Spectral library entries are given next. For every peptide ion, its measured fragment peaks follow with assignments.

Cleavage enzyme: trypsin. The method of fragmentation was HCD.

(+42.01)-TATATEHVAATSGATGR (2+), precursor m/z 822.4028
116.48 8
145.10 9
147.11 10
155.08 10
175.12 12 [y1]
197.09 19 [b2-H2O]
202.90 9
237.13 14 [internal-HV]
258.14 11
262.86 9
267.11 11 [internal-EH]
272.16 11
276.16 14
298.14 45 [b3-H2O]
316.15 25 [b3]
330.19 8
343.96 9
364.19 12
369.18 30 [b4-H2O]
387.19 13 [b4]
389.24 16
407.23 9
417.21 16
435.22 21
470.23 16 [b5-H2O]
481.57 9
514.77 11
599.27 20 [b6-H2O]
639.33 12
649.32 27 [y7]
715.36 10 [y15^2+]
720.37 25 [y8]
754.33 40 [b7]
791.40 100 [y9]
813.90 10 [p-NH3^2+]
853.42 10 [b8]
890.47 54 [y10]
924.44 11 [b9]
1027.53 60 [y11]
1028.52 11
1156.57 21 [y12]
1257.62 25 [y13]
1258.64 15
1327.04 11
1442.35 10
Posterior probability: 0.99